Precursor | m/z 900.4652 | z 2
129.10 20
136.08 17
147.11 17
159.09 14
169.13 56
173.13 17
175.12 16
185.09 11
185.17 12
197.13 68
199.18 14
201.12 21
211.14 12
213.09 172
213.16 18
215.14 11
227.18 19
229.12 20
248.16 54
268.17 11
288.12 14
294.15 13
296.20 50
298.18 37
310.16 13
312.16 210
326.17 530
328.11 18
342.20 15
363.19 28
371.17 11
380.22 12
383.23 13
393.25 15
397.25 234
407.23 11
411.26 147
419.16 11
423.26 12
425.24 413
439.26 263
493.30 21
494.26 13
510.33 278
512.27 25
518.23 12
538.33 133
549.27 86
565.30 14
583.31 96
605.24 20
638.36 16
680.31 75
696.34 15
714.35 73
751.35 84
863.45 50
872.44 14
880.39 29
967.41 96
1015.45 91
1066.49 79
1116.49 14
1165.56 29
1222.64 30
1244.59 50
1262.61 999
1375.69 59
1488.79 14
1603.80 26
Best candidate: VPDLIPVVSEAMWDTK (prob. 0.99)
Mods: none
Mass error: -0.9 ppm
Intensity explained: 84%
Backbone bonds with an ion: 13 of 15
Source protein: Elongation factor 3 (SMACR_03040, A0A8S8ZNZ7)
Location: 174-189
Observed mass: 1798.916 Da
Residues whose order the peaks leave open: V1-P2, V8-S9
Peak identities: y1-H2O 129.10; y1 147.11; imm(W) 159.09; a2 169.13; internal PD-CO 185.09; b2 197.13; internal LI-CO 199.18; internal DL-CO 201.12; internal IP 211.14; internal PD 213.09; internal LI 227.18; internal DL 229.12; y2 248.16; internal SEA 288.12; b3-H2O 294.15; internal PVV 296.20; b3 312.16; internal PDL 326.17; internal DLI 342.20; y3 363.19; internal PVVS 383.23; a4 397.25; b4-H2O 407.23; internal SEAM 419.16; b4 425.24; internal PDLI 439.26; a5 510.33; internal PVVSE 512.27; b5 538.33; y4 549.27; internal PVVSEA 583.31; y5 680.31; y6 751.35; y7 880.39; y9 1066.49; y10 1165.56; y11-H2O 1244.59; y11 1262.61; y12 1375.69; y13 1488.79; y14 1603.80

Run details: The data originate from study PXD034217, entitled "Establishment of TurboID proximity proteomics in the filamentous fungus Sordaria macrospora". Origin (species): Sordaria macrospora. Recorded for this sample: material: mycelium; medium: Sordaria Westergaard's medium with 50 nM biotin and 40 mg/L arginine; time: 4 days growth; treatment: biotin boost 10 µM, 30 min; extract: biotin affinity purification (Strep-Tactin). The peptides come from proteins digested with trypsin. Run on Q Exactive HF. Peaks come from MaxQuant's processed lists, in which most multiply charged fragments are given as 1+.